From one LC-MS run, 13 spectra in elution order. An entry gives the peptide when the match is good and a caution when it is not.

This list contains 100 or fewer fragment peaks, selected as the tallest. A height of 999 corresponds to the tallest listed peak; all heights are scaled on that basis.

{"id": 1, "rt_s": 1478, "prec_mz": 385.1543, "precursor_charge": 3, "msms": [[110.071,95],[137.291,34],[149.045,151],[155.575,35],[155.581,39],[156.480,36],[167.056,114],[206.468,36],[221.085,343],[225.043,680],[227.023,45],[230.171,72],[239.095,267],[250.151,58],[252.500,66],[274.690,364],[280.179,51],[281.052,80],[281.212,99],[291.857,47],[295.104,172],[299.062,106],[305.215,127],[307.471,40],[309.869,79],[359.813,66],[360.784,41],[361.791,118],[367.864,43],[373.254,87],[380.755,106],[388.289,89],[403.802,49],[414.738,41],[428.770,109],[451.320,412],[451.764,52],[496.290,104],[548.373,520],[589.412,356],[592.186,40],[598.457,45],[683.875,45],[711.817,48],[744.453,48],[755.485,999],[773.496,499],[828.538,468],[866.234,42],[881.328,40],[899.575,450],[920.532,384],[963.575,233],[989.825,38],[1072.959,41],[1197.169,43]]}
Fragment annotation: no assignments
Peptide: unidentified

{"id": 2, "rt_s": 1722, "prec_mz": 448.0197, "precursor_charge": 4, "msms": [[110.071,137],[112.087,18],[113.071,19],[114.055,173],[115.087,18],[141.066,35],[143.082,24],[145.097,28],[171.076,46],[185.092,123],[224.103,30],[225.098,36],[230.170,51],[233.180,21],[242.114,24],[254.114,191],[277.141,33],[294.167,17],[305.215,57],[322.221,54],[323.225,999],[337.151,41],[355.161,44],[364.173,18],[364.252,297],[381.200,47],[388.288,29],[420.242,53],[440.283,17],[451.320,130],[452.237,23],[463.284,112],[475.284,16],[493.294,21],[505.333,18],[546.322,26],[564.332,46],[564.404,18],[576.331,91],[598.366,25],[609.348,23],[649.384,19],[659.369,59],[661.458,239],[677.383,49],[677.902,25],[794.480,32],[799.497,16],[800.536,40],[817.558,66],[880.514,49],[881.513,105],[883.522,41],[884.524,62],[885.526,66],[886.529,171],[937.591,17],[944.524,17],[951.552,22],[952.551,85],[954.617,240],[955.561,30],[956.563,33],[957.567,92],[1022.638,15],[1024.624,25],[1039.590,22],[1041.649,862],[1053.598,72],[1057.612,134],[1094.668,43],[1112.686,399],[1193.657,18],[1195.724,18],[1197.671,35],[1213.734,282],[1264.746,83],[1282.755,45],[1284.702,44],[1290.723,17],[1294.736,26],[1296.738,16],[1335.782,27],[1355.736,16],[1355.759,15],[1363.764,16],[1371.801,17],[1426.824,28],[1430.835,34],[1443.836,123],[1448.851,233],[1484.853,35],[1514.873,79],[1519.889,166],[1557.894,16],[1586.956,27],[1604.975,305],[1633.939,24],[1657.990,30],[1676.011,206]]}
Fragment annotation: no assignments
Peptide: no reliable match

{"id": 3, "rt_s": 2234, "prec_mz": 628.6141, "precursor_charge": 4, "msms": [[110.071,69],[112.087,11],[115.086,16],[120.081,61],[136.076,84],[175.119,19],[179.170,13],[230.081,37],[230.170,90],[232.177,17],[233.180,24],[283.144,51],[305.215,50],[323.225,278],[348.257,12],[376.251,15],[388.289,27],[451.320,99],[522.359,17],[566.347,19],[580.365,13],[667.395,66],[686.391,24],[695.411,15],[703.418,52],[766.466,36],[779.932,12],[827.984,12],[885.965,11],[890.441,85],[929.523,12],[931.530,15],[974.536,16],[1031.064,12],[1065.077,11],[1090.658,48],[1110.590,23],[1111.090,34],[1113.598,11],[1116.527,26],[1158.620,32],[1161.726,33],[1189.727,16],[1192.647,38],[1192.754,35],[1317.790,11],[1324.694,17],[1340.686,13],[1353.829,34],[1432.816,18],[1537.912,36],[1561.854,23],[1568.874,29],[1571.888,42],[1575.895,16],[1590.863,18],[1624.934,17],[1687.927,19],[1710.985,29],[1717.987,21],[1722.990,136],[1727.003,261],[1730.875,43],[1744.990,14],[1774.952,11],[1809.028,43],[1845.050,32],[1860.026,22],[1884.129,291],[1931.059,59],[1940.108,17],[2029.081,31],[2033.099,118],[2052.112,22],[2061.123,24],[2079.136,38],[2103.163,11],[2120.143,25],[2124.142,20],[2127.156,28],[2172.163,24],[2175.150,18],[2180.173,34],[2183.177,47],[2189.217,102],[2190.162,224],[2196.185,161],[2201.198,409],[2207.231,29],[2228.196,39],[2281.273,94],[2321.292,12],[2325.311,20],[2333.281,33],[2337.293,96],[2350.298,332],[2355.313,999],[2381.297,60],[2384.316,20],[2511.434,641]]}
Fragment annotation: no assignments
Peptide: no peptide assigned

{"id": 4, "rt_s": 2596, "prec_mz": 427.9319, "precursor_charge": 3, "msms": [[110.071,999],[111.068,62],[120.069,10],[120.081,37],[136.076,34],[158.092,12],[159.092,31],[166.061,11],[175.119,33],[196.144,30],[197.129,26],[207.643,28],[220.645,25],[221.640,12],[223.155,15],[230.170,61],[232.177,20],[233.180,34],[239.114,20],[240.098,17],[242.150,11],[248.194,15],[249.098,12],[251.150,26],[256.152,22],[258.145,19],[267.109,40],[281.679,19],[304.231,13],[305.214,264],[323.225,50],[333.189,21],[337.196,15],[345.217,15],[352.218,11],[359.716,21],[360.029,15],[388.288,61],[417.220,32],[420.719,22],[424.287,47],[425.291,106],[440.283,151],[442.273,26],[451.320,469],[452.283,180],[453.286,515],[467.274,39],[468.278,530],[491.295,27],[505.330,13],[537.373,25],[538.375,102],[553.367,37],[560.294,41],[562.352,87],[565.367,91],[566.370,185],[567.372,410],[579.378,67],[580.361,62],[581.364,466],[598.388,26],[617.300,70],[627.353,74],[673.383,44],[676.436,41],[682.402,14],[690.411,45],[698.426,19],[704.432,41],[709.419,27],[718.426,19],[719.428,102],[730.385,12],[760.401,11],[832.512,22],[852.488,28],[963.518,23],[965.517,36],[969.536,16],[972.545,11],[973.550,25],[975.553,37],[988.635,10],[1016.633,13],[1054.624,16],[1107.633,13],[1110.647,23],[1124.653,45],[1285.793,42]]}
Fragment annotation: no assignments
Peptide: unassigned

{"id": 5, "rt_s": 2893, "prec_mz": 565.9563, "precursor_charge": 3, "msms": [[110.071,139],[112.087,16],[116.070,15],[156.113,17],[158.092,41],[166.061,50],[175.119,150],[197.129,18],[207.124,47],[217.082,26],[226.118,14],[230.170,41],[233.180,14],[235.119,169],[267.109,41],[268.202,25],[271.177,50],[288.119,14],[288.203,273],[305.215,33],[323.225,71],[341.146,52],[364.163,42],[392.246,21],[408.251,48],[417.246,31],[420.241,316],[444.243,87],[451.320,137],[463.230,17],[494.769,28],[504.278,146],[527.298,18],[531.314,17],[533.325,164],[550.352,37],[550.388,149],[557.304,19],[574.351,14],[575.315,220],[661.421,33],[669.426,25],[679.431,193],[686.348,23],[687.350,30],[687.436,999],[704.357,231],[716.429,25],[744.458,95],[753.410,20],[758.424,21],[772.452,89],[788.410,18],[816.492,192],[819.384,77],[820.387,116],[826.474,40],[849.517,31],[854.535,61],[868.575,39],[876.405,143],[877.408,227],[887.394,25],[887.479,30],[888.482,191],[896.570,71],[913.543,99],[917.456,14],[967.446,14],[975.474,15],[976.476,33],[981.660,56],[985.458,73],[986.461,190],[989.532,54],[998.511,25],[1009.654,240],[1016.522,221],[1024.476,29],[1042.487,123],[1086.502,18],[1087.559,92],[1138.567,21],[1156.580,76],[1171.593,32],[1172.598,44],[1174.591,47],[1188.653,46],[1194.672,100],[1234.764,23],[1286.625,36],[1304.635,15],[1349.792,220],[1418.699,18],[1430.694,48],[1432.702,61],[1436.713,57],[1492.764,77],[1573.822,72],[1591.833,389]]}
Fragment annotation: no assignments
Peptide: unknown

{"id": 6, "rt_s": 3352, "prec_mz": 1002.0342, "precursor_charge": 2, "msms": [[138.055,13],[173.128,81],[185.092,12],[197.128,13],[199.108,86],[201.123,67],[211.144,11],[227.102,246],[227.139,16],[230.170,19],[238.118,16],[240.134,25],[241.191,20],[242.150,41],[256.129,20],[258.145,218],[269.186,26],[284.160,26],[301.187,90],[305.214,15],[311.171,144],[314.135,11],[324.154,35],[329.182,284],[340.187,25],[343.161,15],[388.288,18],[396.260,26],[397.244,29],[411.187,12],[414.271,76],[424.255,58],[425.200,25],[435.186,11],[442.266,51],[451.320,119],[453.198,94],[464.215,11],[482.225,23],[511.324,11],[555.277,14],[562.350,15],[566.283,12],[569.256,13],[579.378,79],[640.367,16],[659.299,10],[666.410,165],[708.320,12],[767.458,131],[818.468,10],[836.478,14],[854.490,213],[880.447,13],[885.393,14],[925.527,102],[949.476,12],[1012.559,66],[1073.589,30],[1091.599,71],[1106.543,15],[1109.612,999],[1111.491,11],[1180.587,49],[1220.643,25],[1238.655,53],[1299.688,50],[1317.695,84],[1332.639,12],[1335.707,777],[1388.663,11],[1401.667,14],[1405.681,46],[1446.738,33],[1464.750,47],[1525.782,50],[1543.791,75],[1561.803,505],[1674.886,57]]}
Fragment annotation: no assignments
Peptide: unknown

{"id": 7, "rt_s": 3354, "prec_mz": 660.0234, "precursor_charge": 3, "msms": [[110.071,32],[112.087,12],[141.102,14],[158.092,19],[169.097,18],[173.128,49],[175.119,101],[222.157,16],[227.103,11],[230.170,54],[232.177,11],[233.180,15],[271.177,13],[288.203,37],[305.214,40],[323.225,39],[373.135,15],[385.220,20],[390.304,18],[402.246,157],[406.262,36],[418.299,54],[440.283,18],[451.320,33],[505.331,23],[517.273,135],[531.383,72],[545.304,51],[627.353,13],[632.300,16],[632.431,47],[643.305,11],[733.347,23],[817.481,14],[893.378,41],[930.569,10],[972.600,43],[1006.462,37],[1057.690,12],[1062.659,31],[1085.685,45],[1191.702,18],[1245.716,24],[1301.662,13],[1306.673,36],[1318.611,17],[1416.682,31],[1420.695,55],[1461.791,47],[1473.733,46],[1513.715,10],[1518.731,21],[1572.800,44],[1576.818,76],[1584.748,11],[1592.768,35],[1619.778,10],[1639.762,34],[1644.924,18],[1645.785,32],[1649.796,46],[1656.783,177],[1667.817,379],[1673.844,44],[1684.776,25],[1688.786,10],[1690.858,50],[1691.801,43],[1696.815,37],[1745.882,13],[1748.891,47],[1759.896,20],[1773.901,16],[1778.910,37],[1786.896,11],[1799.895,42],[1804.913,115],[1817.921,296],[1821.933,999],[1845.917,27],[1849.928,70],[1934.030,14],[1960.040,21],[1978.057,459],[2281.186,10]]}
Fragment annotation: no assignments
Peptide: no confident match

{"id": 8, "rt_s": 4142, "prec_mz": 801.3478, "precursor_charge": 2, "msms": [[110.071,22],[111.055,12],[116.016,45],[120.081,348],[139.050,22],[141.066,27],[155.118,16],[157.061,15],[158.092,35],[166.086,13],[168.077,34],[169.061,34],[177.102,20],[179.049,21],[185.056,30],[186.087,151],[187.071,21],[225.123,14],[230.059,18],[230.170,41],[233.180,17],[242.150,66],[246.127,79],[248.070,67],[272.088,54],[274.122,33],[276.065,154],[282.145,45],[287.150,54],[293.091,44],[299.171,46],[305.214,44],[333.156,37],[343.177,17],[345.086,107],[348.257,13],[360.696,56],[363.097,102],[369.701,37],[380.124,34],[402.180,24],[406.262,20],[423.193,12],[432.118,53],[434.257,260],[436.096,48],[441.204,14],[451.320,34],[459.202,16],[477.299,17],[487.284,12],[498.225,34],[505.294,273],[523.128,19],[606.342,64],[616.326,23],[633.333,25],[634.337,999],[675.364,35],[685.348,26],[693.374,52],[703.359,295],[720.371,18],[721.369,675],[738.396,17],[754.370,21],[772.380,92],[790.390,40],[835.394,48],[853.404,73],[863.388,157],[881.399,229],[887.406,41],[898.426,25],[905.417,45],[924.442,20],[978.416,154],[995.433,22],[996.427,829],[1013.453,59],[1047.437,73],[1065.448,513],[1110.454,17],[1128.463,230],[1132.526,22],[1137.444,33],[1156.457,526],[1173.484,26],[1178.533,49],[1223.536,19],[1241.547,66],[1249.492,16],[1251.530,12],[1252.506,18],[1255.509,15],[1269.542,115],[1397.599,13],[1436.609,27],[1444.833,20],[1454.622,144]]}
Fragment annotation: no assignments
Peptide: unassigned

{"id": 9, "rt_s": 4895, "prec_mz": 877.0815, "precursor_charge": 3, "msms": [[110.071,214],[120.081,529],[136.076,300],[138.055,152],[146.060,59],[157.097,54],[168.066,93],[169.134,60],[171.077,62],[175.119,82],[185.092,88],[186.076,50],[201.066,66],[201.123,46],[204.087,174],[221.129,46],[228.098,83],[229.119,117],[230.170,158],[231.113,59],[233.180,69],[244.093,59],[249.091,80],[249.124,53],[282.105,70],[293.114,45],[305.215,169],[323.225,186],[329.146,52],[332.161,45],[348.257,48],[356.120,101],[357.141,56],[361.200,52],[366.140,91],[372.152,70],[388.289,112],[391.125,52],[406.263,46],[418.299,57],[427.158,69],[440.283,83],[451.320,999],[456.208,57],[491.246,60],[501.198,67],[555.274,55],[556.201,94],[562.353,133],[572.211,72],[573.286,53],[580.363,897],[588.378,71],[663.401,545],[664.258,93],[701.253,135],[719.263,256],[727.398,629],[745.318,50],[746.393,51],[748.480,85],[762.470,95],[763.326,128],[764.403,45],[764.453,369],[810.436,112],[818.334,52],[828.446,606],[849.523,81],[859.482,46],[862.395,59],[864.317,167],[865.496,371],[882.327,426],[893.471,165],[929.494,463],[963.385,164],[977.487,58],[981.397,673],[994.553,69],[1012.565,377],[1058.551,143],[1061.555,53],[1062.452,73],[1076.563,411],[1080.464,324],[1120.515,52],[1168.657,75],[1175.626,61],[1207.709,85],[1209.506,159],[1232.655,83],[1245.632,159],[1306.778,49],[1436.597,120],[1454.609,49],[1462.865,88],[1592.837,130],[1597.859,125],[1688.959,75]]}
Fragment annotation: no assignments
Peptide: unidentified

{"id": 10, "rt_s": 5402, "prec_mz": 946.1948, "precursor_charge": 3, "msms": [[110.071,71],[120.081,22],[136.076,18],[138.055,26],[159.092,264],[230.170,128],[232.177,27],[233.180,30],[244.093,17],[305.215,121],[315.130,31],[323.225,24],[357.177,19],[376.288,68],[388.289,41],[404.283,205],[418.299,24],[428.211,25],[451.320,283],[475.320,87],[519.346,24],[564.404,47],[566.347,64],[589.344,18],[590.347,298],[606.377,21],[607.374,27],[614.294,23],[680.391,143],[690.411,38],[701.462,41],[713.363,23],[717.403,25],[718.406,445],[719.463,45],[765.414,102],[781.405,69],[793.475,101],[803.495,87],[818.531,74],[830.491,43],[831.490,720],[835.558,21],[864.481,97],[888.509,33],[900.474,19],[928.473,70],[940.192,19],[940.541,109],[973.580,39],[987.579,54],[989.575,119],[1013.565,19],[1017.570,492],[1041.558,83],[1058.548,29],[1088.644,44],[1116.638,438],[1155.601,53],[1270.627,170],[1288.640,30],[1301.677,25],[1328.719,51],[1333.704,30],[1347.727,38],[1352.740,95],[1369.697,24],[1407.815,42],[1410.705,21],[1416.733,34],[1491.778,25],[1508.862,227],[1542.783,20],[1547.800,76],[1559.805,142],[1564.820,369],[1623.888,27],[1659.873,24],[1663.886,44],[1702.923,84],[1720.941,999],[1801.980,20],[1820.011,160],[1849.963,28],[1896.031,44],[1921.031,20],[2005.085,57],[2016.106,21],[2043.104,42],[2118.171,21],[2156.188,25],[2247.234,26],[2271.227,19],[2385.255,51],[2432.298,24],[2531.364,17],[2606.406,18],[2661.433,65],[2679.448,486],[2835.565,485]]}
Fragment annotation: no assignments
Peptide: unidentified

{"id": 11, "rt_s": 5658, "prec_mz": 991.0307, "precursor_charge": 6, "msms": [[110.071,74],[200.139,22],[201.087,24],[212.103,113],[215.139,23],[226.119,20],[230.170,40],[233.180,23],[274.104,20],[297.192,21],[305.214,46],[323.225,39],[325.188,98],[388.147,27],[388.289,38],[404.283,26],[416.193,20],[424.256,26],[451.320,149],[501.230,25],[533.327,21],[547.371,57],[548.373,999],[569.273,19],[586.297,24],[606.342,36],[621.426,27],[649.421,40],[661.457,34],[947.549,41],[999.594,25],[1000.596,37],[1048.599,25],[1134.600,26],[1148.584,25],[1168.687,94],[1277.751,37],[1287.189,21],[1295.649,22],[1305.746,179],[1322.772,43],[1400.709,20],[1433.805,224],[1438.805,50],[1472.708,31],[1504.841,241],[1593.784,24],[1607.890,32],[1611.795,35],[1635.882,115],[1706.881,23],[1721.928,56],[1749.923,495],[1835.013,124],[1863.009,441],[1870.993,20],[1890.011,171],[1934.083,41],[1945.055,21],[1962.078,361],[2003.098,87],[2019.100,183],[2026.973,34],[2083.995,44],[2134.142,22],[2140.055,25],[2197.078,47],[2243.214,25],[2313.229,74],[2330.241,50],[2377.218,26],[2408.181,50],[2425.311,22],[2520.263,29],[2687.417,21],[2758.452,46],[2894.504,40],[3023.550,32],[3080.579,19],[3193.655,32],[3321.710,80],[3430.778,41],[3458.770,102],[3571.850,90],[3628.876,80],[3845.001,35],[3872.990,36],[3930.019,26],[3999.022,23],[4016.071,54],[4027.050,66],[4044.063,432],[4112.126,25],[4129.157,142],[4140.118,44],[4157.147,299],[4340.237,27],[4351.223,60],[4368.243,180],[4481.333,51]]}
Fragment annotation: no assignments
Peptide: no peptide assigned

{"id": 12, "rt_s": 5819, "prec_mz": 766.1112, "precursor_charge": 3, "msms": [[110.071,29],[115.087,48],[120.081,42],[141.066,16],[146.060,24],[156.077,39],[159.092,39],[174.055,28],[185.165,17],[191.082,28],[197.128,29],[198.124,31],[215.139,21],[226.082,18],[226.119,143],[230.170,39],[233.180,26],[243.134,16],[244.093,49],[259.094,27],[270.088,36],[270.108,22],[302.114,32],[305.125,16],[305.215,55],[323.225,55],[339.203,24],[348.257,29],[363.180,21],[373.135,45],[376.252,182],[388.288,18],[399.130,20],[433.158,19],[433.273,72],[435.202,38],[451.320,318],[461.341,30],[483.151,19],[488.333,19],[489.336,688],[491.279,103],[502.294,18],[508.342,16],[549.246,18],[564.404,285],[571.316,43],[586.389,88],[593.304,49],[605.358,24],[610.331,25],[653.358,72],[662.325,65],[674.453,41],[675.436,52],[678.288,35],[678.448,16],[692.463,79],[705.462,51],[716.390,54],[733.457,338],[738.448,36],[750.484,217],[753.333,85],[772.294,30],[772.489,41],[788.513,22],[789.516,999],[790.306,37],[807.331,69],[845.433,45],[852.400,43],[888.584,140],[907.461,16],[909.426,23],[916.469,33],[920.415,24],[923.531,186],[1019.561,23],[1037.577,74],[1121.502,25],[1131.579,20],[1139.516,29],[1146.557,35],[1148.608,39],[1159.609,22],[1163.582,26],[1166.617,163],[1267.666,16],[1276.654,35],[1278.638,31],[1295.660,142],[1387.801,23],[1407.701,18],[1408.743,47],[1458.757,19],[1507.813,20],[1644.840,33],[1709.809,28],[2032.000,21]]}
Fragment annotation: no assignments
Peptide: not identified

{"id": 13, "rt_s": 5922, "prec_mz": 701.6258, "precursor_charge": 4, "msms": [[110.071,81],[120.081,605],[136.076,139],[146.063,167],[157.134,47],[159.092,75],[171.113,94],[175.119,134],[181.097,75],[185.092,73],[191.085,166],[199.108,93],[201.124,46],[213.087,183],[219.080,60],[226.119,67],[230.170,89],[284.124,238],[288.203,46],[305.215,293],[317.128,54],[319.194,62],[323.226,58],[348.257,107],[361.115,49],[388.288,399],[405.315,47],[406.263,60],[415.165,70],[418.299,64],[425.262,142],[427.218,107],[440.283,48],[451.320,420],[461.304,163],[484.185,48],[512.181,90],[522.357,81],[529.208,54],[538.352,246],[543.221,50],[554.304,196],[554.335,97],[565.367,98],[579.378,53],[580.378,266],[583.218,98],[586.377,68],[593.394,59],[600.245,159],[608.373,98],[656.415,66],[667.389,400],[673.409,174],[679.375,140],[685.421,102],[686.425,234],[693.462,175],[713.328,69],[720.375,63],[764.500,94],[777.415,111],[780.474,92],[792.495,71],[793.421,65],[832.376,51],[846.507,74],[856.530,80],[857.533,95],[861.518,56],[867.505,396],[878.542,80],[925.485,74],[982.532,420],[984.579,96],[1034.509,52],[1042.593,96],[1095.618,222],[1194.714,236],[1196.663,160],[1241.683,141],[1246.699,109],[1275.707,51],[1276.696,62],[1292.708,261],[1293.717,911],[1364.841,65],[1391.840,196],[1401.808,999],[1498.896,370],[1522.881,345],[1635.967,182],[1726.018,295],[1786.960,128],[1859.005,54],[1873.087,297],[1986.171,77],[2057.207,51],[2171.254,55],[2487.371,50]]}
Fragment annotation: no assignments
Peptide: unassigned

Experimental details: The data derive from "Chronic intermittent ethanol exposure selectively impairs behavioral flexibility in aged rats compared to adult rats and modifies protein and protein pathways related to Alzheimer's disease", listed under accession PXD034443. Organism of origin: Rattus norvegicus. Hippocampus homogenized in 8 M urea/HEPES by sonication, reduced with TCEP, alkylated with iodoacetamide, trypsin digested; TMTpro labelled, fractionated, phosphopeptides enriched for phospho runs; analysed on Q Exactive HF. The sample: material: hippocampus; time: young adult (8 weeks old at start); tmt mix: ethanol gavage and water gavage rats; fraction: 12. The proteins had been digested by trypsin. Spectrometer: Q Exactive HF.